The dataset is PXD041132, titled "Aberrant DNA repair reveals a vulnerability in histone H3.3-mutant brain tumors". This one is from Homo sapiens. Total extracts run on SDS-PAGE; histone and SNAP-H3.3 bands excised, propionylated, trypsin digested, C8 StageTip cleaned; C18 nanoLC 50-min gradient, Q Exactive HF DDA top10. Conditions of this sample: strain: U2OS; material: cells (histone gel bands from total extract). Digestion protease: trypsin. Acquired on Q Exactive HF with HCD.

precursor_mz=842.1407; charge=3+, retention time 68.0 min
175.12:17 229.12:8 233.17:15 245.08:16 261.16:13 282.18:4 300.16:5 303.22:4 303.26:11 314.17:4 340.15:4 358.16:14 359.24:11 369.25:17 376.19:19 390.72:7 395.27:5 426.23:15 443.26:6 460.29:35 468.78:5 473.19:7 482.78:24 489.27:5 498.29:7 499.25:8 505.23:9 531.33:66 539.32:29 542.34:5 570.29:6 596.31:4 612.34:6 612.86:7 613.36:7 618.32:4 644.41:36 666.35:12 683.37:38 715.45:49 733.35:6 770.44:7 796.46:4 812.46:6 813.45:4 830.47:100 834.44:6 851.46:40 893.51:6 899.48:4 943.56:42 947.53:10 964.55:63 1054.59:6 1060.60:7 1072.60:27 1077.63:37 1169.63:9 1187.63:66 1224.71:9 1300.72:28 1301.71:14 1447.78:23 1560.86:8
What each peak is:
| m/z | ion |
|---|---|
| 175.12 | y1 +R |
| 359.24 | y2 +K(prop) |
| 460.29 | y3 +T |
| 531.33 | y4 +A |
| 644.41 | y5 +I |
| 715.45 | y6 +A |
| 830.47 | y7 +D |
| 943.56 | y8 +I |
| 1072.60 | y9 +E |
| 1187.63 | y10 +D |
| 1300.72 | y11 +I |
| 1447.78 | y12 +F |
| 1560.86 | y13 +I |
| 369.25 | b3 +LAK(prop) |
| 498.29 | b4 +E |
| 612.34 | b5 +N |
| 683.37 | b6 +A |
| 390.72 | b7(2+) +P |
| 851.46 | b8 +A |
| 426.23 | b8(2+) |
| 964.55 | b9 +I |
| 482.78 | b9(2+) |
| 1077.63 | b10 +I |
| 539.32 | b10(2+) |
| 1224.71 | b11 +F |
| 612.86 | b11(2+) |
| 443.26 | y3-17 |
| 812.46 | y7-18 |
| 813.45 | y7-17 |
| 1054.59 | y9-18 |
| 1169.63 | y10-18 |
| 666.35 | b6-17 |
| 834.44 | b8-17 |
| 947.53 | b9-17 |
| 1060.60 | b10-17 |
| 229.12 | int(ID) |
| 233.17 | int(IF-28) |
| 245.08 | int(DE) |
| 261.16 | int(IF) |
| 282.18 | int(PAI) |
| 300.16 | int(IDA) |
| 314.17 | int(K(prop)E) |
| 340.15 | int(IDE-18) |
| 358.16 | int(IDE) |
| 376.19 | int(FID) |
| 395.27 | int(PAII) |
| 489.27 | int(IFID) |
| 499.25 | int(AK(prop)EN) |
| 505.23 | int(FIDE) |
| 613.36 | b11(2+) M+1 |
Top hit: LAK(prop)ENAPAIIFIDEIDAIATK(prop)R
Confidence: 70%
Next best: -